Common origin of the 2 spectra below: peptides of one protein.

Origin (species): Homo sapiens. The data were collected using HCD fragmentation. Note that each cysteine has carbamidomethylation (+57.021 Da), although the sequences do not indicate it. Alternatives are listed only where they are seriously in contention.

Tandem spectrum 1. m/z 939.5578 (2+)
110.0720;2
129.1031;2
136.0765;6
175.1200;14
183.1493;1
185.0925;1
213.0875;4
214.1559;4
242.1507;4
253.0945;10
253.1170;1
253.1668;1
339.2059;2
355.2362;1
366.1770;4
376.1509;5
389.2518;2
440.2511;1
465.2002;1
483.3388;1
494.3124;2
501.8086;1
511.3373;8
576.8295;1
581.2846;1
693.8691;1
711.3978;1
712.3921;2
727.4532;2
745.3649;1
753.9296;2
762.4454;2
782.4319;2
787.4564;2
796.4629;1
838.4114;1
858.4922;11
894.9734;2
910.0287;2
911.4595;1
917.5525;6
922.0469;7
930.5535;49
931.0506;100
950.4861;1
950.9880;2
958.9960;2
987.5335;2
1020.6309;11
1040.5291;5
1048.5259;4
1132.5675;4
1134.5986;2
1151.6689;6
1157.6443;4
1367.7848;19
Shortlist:
#1 QLLRPLGIEMPLQTLR | 0.99
Labelled peaks: 931.0506 precursor-NH3++; 930.5535 precursor-H2O++; 1367.7848 y12; 175.1200 y1; 1020.6309 b9; 858.4922 y7; 511.3373 b4; 1151.6689 b10; 242.1507 b2; 214.1559 a2; 1157.6443 y10; 494.3124 b4-NH3; 987.5335 y8; 762.4454 y13++; 339.2059 internal PLQ; 727.4532 y6; 753.9296 y13-NH3++; 389.2518 y3; 787.4564 b14-NH3++; 355.2362 b3; 501.8086 b9-H2O++; 440.2511 internal PLQT

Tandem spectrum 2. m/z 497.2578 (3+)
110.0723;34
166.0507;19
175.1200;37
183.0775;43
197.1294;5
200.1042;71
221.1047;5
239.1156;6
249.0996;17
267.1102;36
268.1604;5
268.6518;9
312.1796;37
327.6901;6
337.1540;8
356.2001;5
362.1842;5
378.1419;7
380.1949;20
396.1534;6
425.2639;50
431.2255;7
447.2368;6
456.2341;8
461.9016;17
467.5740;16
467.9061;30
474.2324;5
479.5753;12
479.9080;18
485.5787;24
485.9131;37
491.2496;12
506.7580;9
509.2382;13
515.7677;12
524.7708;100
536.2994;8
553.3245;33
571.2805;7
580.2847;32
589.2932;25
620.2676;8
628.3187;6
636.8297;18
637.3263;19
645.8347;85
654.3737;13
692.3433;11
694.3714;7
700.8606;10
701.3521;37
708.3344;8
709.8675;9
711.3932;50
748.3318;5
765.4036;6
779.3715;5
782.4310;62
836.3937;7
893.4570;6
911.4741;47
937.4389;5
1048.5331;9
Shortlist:
#1 AQLEHEAGTQLHR | 0.99
Labelled peaks: 524.7708 y9++; 645.8347 y11++; 200.1042 b2; 782.4310 y7; 425.2639 y3; 711.3932 y6; 911.4741 y8; 183.0775 b2-NH3; 701.3521 y12-NH3++; 175.1200 y1; 312.1796 y2; 267.1102 internal EH; 110.0723 imm. H; 553.3245 y4; 580.2847 y10-H2O++; 589.2932 y10++; 380.1949 internal LEH; 637.3263 y11-NH3++; 636.8297 y11-H2O++; 249.0996 internal EH-H2O; 654.3737 y5; 509.2382 internal LEHE; 491.2496 precursor-H2O+++; 515.7677 y9-H2O++; 700.8606 y12-H2O++; 268.6518 y4-NH3++; 709.8675 y12++; 1048.5331 y9; 536.2994 y4-NH3; 708.3344 b6; 836.3937 b8; 694.3714 y6-NH3; 378.1419 internal EHE-H2O; 239.1156 internal EH-CO; 765.4036 y7-NH3; 447.2368 y8-H2O++; 327.6901 y5++; 396.1534 internal EHE; 893.4570 y8-H2O; 362.1842 internal LEH-H2O; 937.4389 b9; 356.2001 y6++; 779.3715 b7

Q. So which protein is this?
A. Peroxisomal sarcosine oxidase (PIPOX, Q9P0Z9).

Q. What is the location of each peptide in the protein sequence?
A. AQLEHEAGTQLHR (76-88), QLLRPLGIEMPLQTLR (208-223).

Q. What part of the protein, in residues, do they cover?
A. The covered part amounts to 29 of 390 residues (7%).